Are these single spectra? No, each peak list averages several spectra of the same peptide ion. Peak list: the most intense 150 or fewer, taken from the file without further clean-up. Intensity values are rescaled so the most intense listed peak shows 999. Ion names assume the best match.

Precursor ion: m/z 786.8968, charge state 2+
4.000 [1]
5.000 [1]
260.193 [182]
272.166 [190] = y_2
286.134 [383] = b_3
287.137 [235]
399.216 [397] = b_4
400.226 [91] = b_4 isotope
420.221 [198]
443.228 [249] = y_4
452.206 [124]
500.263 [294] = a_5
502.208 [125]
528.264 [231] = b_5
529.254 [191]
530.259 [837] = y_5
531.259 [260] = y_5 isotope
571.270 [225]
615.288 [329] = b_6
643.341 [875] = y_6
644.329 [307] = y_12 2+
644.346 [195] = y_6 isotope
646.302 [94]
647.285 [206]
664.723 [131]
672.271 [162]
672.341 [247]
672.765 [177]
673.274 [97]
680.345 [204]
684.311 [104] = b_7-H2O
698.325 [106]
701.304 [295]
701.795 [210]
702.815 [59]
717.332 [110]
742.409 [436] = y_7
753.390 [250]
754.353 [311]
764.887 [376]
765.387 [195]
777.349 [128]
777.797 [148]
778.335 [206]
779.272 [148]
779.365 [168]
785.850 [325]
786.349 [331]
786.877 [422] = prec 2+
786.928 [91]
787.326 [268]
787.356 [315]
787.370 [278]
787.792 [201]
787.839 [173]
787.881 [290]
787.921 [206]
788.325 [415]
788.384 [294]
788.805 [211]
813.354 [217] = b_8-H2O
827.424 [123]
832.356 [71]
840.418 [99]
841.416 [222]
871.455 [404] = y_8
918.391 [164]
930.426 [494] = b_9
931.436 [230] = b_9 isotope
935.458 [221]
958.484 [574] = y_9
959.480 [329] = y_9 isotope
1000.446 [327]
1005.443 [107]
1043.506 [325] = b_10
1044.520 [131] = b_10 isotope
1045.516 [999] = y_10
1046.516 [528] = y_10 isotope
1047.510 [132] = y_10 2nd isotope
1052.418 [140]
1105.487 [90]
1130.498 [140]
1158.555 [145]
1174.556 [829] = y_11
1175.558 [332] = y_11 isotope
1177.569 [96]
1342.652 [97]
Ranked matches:
1. DVALESSEVISGNPR - near certain
Mods: none
Elemental formula: C65H109N19O26
Monoisotopic mass: 1571.7791 Da
Residues the ladder does not order: D1-A3, G12-N13, P14-R15

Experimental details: Sample species: Zea mays. These are CID spectra.